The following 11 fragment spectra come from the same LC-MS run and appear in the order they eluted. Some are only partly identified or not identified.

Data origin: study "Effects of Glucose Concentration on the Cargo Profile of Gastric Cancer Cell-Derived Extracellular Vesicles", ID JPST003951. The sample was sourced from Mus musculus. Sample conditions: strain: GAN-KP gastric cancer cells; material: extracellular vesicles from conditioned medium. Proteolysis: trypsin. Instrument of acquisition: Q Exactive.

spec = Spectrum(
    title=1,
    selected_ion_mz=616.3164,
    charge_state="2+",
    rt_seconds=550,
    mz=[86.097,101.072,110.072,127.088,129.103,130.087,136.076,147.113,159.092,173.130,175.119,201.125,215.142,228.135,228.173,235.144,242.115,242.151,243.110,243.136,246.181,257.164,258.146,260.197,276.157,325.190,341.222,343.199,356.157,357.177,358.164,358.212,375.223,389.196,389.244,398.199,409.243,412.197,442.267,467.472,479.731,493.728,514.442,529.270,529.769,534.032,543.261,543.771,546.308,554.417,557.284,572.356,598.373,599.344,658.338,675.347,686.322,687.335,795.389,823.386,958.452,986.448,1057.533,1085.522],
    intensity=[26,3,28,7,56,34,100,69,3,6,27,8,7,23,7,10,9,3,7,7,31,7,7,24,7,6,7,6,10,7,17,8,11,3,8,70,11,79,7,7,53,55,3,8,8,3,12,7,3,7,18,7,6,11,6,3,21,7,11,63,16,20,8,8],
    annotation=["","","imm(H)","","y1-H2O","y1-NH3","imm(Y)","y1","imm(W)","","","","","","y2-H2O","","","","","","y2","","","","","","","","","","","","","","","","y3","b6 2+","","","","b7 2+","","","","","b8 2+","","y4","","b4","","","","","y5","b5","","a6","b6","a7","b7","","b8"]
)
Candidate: VWRDEHYVK 0.99
Mods: none; Calculated mass: 1230.6146 Da; Precursor mass error: +3.0 ppm; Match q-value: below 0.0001; Source protein: Transferrin receptor protein 1 (Tfrc, Q62351); Position in protein: 183-191

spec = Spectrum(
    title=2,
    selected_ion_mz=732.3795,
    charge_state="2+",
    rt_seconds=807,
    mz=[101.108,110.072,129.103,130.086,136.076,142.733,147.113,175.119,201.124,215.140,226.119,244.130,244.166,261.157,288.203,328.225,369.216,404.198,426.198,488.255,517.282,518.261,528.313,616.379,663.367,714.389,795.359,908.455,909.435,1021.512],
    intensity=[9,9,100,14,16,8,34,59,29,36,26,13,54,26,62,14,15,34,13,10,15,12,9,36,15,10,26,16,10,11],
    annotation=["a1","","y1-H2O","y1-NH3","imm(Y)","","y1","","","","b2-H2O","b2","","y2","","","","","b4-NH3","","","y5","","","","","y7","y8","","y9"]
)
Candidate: KDAQILYNAGENK 0.99
Mods: none; Calculated mass: 1462.7416 Da; Precursor mass error: +1.9 ppm; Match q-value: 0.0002; Source protein: Annexin A3 (Anxa3, O35639); Position in protein: 177-189

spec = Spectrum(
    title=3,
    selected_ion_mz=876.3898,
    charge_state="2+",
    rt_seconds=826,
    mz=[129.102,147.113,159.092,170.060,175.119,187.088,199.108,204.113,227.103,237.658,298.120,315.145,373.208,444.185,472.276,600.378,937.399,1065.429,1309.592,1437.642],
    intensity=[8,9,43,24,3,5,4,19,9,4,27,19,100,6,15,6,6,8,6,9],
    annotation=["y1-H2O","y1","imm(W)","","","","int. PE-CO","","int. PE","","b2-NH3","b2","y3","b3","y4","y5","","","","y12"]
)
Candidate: WQETC[Carbamidomethyl]C[Carbamidomethyl]DATKVPEK 0.90
Mods: carbamidomethylation on C5 and carbamidomethylation on C6; Calculated mass: 1750.7655 Da; Precursor mass error: -0.2 ppm; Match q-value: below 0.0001; Source protein: BAR/IMD domain-containing adapter protein 2-like 1 (Baiap2l1, Q9DBJ3); Position in protein: 225-238

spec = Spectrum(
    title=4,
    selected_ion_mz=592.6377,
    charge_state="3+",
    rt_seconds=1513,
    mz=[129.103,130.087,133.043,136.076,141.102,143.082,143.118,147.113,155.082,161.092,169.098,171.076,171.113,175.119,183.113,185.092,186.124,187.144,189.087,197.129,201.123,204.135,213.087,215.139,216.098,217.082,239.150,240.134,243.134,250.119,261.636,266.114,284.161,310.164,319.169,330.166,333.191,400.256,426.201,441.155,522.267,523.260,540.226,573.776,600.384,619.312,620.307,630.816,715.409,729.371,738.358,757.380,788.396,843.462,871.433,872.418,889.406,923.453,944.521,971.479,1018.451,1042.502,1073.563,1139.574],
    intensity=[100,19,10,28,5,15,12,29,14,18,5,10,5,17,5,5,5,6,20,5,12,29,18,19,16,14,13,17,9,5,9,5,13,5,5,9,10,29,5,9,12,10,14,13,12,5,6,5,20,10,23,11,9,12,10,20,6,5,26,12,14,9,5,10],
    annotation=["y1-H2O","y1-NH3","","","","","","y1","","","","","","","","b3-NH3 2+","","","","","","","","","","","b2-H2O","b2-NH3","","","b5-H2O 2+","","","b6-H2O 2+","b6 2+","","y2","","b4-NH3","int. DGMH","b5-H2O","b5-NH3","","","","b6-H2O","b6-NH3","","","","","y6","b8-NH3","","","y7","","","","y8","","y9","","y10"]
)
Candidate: QKEGPPPAVDGMHVWK 0.90
Mods: none; Calculated mass: 1774.8825 Da; Precursor mass error: +4.9 ppm; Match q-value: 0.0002; Source protein: Prenylcysteine oxidase 1 (Pcyox1, Q9CQF9); Position in protein: 391-406

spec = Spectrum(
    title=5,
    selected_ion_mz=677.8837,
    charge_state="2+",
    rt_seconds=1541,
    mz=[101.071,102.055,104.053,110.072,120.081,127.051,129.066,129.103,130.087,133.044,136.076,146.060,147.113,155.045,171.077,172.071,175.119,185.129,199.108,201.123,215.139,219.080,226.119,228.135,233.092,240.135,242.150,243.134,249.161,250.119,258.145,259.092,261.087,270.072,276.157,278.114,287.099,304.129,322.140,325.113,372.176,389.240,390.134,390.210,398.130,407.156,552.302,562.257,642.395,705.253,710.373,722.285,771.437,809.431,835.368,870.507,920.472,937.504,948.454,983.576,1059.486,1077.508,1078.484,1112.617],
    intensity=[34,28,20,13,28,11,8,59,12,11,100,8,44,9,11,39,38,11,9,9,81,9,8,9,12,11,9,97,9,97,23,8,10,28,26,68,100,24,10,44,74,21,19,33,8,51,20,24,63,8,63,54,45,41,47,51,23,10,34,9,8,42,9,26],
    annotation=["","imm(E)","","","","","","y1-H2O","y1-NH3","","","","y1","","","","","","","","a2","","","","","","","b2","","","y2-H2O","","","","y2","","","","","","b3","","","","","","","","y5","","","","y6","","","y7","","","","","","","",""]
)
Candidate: IEEIVEPLREK 0.99
Mods: none; Calculated mass: 1353.7504 Da; Precursor mass error: +1.8 ppm; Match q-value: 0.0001; Source protein: UDP-glucuronic acid decarboxylase 1 (Uxs1, Q91XL3); Position in protein: 55-65

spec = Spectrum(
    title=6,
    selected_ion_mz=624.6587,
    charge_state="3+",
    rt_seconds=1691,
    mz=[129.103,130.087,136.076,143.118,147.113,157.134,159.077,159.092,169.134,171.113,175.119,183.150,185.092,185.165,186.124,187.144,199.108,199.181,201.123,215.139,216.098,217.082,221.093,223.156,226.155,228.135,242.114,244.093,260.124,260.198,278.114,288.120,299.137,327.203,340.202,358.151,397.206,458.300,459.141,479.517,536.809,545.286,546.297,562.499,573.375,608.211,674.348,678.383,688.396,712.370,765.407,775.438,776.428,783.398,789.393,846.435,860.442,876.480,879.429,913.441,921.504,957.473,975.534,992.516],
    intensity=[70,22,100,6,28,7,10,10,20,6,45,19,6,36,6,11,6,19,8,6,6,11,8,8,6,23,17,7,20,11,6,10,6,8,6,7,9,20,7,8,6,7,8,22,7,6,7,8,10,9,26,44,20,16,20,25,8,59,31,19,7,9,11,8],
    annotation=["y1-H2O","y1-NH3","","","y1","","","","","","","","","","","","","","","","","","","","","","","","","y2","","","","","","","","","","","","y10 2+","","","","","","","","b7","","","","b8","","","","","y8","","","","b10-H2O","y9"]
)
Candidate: KNSPVEGAPLSGQDMTLK 0.90
Mods: none; Calculated mass: 1870.9459 Da; Precursor mass error: +4.5 ppm; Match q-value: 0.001; Source protein: Choline transporter-like protein 3 (Slc44a3, Q921V7); Position in protein: 78-95

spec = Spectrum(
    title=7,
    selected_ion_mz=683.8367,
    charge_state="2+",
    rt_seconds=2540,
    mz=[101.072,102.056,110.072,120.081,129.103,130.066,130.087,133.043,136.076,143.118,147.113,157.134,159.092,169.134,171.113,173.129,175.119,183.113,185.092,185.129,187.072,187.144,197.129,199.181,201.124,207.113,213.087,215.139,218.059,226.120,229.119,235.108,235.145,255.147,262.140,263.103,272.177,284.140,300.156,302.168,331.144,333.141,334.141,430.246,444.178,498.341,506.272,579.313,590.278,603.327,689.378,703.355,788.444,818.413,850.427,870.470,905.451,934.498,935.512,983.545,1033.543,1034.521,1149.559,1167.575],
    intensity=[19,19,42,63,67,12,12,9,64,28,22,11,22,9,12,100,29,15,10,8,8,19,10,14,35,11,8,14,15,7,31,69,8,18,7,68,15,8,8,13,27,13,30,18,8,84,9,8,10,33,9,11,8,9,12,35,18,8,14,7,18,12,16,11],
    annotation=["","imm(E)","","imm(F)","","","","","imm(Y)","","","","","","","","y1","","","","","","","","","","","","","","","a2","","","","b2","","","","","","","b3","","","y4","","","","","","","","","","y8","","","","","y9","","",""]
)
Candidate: DFAYGEADPLIR 0.90
Mods: none; Calculated mass: 1365.6565 Da; Precursor mass error: +1.7 ppm; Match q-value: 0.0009; Source protein: Tubulin--tyrosine ligase-like protein 12 (Ttll12, Q3UDE2); Position in protein: 236-247

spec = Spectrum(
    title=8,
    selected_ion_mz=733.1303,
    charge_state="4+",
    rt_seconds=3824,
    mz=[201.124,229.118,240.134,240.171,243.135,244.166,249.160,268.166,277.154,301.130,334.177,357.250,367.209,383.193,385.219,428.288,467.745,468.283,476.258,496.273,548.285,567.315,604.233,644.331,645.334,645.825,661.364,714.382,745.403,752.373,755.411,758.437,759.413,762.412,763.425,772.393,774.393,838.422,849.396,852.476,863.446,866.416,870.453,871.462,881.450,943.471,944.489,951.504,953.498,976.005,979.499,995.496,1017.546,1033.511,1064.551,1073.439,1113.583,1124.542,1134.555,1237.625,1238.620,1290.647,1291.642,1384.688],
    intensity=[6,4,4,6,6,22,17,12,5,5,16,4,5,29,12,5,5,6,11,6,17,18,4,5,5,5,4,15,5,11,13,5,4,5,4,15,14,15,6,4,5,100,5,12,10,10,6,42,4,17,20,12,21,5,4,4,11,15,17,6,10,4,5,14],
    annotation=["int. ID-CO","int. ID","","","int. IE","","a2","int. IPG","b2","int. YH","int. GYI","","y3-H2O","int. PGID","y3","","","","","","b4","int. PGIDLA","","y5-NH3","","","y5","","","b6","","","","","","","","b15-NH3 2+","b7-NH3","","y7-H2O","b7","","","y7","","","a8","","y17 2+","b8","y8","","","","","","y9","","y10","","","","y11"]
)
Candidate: IYRDFGNIPGIDLAFIENGYIYHTK 0.99
Mods: none; Calculated mass: 2928.4810 Da; Precursor mass error: +3.8 ppm; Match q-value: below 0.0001; Source protein: Endoplasmic reticulum metallopeptidase 1 (Ermp1, Q3UVK0); Position in protein: 326-350
Apparently also in the isolation window: RVAESTQVLELPFKGDDITM[Oxidation]VLILPK [z=4] - y2 244.166, y3 357.250, b7 772.393, b8 871.462, b10 1113.583

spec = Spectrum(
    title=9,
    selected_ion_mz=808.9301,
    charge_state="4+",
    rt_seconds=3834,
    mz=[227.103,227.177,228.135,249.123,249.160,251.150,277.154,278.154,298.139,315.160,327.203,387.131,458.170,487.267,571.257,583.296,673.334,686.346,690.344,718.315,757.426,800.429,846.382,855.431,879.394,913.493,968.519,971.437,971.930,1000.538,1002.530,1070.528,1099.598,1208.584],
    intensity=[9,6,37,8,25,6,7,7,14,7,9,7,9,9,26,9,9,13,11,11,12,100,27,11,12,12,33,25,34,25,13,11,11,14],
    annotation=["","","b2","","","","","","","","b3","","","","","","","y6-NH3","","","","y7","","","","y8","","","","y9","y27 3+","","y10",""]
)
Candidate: VQVLDTNDLRPLFSPTSYSVSLPENTAIR 0.60 / another sequence or form 0.40

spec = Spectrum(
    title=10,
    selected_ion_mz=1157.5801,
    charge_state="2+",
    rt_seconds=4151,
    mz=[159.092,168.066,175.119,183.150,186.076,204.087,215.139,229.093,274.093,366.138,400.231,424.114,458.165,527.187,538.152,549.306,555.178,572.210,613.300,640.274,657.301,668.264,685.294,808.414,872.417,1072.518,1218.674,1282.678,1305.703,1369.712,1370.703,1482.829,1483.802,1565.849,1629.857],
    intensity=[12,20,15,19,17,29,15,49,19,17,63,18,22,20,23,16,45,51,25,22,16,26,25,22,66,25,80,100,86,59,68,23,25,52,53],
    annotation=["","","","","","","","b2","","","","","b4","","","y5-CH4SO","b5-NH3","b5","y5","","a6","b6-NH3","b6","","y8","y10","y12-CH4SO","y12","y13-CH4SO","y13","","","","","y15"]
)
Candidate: NNNDNIFLSPLSISTAFAM[Oxidation]TK 0.90
Mods: oxidation on M19; Calculated mass: 2313.1311 Da; Precursor mass error: +6.3 ppm; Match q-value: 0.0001; Source protein: Antithrombin-III (SERPINC1, P41361); Position in protein: 104-124

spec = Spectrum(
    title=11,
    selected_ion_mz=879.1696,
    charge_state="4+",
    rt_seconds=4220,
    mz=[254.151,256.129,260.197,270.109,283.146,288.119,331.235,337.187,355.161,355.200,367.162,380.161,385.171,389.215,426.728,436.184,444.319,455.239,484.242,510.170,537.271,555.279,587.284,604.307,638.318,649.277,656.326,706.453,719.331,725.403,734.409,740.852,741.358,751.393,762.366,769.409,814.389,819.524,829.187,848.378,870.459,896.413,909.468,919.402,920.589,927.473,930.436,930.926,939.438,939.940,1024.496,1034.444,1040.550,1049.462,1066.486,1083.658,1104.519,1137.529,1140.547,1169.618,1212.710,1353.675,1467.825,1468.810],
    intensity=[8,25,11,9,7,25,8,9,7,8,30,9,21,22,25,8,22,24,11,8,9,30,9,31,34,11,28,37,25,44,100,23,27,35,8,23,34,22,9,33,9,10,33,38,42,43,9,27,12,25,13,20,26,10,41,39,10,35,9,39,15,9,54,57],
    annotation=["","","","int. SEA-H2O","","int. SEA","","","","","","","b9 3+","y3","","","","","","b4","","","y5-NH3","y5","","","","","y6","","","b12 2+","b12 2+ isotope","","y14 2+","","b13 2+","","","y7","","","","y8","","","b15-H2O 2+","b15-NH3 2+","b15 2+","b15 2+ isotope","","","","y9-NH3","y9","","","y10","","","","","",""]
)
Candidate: GEYC[Carbamidomethyl]KKEEETLLFYSLSEAVAFAEDSQNQK 0.90
Mods: carbamidomethylation on C4; Calculated mass: 3512.6293 Da; Precursor mass error: +5.7 ppm; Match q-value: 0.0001; Source protein: Sulfate transporter (Slc26a2, Q62273); Position in protein: 697-726